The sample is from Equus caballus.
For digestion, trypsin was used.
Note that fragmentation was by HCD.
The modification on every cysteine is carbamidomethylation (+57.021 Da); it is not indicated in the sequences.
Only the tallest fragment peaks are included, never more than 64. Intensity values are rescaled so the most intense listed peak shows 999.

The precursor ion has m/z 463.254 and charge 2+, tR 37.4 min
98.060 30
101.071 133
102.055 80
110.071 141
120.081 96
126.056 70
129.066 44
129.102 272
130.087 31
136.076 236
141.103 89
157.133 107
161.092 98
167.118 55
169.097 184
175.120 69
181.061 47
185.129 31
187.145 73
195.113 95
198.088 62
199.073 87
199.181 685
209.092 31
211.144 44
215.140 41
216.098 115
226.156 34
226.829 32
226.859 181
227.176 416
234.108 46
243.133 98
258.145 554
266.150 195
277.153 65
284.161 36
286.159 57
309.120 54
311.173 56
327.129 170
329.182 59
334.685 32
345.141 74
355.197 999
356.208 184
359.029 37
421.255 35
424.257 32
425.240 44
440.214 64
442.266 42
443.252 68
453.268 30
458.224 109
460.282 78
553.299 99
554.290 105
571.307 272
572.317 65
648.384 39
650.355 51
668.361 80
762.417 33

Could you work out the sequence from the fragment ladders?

A neutral mass of 924.493 Da follows from the precursor at m/z 463.254 with charge 2+.

Reading from the C-terminal end, the y series starts at water plus a proton (19.018):
y2 161.092: +142.074 = tentatively A + A
y3 258.145: +97.053 = P
y4 355.197: +97.052 = P
From the final y ion to the full peptide (MH+): 570.30 = unidentified residues

Here is the b series, read from the N-terminus and starting from a proton (1.007):
b2 227.176: +226.169 = tentatively L/I + L/I
b4 443.252: +216.076 = perhaps D + T, or E + S (order unknown)
b5 571.307: +128.055 = Q
b6 668.361: +97.054 = P
Difference between MH+ less water and the last b ion: 239.13 = unidentified residues

Partial sequence: [226.169][216.076]QPP[142.074].

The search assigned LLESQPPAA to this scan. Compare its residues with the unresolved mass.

226.169: LL, 226.168 by calculation
216.076: ES, 216.075 by calculation
142.074: AA, 142.074 by calculation
The whole peptide comes to 924.492 Da, against 924.493 measured.

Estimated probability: 98%
Assignments: 161.092 (y2), 258.145 (y3), 355.197 (y4), 227.176 (b2), 443.252 (b4), 571.307 (b5), 668.361 (b6), 425.240 (b4-H2O), 553.299 (b5-H2O), 650.355 (b6-H2O), 199.181 (a2), 141.103 (int(PA-CO)), 167.118 (int(PP-CO)), 169.097 (int(PA)), 195.113 (int(PP)), 198.088 (int(SQ-H2O)), 215.140 (int(LE-CO)), 216.098 (int(SQ)), 243.133 (int(LE)), 266.150 (int(PPA)), 327.129 (int(ESQ-H2O)), 345.141 (int(ESQ)), 458.224 (int(LESQ)), 101.071 (imm. Q), 102.055 (imm. E)